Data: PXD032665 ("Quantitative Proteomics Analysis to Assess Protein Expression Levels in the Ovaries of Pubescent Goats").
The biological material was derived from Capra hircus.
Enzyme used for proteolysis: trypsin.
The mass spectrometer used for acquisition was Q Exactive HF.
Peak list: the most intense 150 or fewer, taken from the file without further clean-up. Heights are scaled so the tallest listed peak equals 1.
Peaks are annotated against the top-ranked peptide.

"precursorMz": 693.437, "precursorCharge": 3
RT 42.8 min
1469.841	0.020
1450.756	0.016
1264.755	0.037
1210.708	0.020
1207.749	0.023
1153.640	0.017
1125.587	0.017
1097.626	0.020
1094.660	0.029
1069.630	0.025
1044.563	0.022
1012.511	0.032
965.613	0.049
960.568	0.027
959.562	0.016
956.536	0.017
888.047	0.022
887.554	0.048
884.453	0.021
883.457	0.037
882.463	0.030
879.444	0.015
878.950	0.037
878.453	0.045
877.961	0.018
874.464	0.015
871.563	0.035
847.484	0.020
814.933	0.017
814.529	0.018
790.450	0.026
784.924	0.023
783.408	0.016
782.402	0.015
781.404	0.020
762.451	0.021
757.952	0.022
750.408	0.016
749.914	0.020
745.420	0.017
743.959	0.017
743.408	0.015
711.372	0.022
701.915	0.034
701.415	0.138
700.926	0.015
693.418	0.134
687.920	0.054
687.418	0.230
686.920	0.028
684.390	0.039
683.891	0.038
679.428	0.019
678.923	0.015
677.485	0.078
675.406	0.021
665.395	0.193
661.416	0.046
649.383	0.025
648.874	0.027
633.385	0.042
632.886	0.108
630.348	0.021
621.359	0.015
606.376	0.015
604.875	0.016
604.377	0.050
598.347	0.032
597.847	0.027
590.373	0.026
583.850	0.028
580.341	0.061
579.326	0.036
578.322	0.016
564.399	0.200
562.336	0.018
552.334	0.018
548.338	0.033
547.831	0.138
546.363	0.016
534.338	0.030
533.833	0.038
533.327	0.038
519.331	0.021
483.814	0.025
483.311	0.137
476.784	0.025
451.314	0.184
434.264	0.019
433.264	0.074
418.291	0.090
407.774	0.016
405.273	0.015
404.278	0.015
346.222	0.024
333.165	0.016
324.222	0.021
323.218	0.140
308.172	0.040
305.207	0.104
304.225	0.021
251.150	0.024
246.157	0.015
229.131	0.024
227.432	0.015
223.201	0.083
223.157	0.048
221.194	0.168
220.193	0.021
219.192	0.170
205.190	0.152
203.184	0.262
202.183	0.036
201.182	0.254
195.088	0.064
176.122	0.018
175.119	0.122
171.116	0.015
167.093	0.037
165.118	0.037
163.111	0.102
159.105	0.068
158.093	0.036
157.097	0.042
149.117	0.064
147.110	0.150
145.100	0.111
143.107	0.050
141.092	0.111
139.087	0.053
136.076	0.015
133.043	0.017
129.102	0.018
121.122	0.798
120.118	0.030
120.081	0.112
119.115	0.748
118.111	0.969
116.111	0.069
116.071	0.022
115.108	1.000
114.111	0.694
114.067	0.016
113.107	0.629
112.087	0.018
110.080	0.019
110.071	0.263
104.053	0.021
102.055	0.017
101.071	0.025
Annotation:
102.06,imm. E
110.07,imm. H
113.11,tag reporter
114.11,tag reporter
115.11,tag reporter
116.11,tag reporter
118.11,tag reporter
119.12,tag reporter
120.12,tag reporter
121.12,tag reporter
308.17,int IGH
407.77,y4++
418.29,b1
451.31,y1
483.31,b3++
483.81,b3++ isotope
547.83,b4++
548.34,b4++ isotope
564.40,y2
604.38,b5++
604.88,b5++ isotope
632.89,b6++
633.39,b6++ isotope
677.49,y3
701.42,b7++
701.92,b7++ isotope
757.95,b8++
790.45,int K[iTRAQ8plex]DEI
814.53,y4
871.56,y5
965.61,b3
1094.66,b4
1207.75,b5
1210.71,y8-H2O
1264.76,b6
Peptide: [iTRAQ8plex]-LK[iTRAQ8plex]DEIGHILK[iTRAQ8plex]
Match probability: 0.99
Not ruled out: none
Mods: an iTRAQ 8-plex tag on the N-terminus, an iTRAQ 8-plex tag on K2 and an iTRAQ 8-plex tag on K10
Chemical formula: C74[13C]21H164N23[15N]3O24
Calculated mass: 2077.3027 Da
Bonds covered: 8 of 9
Order not shown by the fragments: K2-D3